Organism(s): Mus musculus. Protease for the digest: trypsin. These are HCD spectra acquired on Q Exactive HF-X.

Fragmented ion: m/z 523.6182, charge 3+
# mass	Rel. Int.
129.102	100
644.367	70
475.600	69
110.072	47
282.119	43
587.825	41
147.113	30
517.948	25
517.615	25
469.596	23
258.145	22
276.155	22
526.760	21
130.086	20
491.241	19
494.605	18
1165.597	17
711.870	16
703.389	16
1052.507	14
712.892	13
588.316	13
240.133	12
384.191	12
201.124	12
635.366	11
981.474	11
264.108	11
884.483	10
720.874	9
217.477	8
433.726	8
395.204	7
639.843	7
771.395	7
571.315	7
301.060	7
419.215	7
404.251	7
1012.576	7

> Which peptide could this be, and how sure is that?
SGHLSREVDALKEK (prob. 99%)

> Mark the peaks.
- y1-H2O, 129.102
- y11++, 644.367
- y12+++, 475.600
- imm. H, 110.072
- b3, 282.119
- y10++, 587.825
- y1, 147.113
- precursor-H2O+++ 13C, 517.948
- precursor-H2O+++, 517.615
- y2-H2O, 258.145
- y2, 276.155
- b10++, 526.760
- y1-NH3, 130.086
- b9++, 491.241
- y13+++, 494.605
- b11, 1165.597
- b13++, 711.870
- b10, 1052.507
- y12++, 712.892
- b7++, 384.191
- int. LS, 201.124
- y11-H2O++, 635.366
- b9, 981.474
- b3-H2O, 264.108
- b8++, 433.726
- b4, 395.204
- y3, 404.251